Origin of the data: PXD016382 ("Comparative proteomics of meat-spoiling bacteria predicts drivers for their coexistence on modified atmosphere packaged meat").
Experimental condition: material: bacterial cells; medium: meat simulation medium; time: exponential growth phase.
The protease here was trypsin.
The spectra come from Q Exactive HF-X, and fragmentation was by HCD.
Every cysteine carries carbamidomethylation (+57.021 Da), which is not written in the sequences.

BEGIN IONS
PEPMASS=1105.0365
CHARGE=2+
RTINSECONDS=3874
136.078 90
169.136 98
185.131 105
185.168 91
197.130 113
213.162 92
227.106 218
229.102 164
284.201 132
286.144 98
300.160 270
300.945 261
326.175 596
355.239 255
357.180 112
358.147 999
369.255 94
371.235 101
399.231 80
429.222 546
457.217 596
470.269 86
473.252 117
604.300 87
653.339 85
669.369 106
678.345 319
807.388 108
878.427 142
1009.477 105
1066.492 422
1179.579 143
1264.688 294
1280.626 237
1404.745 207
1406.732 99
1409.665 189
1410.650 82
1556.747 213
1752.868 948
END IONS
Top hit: MPEVPVFETIGMAEPWGYR
Est. probability: 0.90
PTMs: none; Formula: C102H149N23O28S2; Mass error: +9.1 ppm; Cleavages seen: 12 of 18; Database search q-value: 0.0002; Taxon: Carnobacterium maltaromaticum; Precursor neutral mass: 2208.058 Da
Ions assigned: Imm-Y = 136.078 | internal-VP-CO = 169.136 | internal-VP = 197.130 | internal-PE = 227.106 | b2+ = 229.102 | internal-PEV = 326.175 | b3+ = 358.147 | a4+ = 429.222 | b4+ = 457.217 | b6+ = 653.339 | internal-PEVPVF = 669.369 | y5+ = 678.345 | y6+ = 807.388 | y7+ = 878.427 | y8+ = 1009.477 | y9+ = 1066.492 | y10+ = 1179.579 | y11+ = 1280.626 | y12+ = 1409.665 | y13+ = 1556.747 | y15+ = 1752.868